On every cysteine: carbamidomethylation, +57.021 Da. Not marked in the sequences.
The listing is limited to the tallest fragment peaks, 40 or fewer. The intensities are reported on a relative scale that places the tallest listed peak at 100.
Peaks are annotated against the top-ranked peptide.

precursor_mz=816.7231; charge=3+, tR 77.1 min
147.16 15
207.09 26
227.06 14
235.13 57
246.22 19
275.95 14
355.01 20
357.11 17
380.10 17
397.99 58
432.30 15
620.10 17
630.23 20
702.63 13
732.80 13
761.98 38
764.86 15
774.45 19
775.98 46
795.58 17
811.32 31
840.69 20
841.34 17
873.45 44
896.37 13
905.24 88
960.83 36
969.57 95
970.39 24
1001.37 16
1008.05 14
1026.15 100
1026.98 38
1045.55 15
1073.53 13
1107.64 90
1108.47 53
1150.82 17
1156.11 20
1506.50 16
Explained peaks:
y_1 +K 147.16
y_2 +V 246.22
y_4 +SV 432.30
y_8 873.45
y_9 +K 1001.37
y_13++ 702.63
y_14++ +F 775.98
y_15++ +E 840.69
y_16++ +E 905.24
y_17++ +E 969.57
y_18++ +L 1026.15
y_19++ +Y 1107.64
b_2 +M(+15.99)S 235.13
b_3 +Y 397.99
b_8 1045.55
a_2 207.09
b_3-H2O or y_7++ 380.10
y_16-H2O++ or y_16-NH3++ 896.37
Shortlist:
1. M(+15.99)SYLEEEFSDEAKDNVISVVK | 0.99
Mods: oxidation on M1 | Formula: C106H166N24O40S | Matched intensity: 61% | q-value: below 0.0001 | Protein's organism: Filifactor alocis | Order not shown by the fragments: M1-S2, S9-A12, D14-I17, S18-V19

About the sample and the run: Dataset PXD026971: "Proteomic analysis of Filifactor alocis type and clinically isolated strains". Organism: Filifactor alocis. Sample conditions: material: cells; medium: fastidious anaerobe agar; time: 3 days; extract: tryptic digest (PreOmics iST). Proteins were digested with trypsin. Fragmentation: HCD; instrument: Orbitrap Fusion. Fragment tolerance: 0.5 m/z.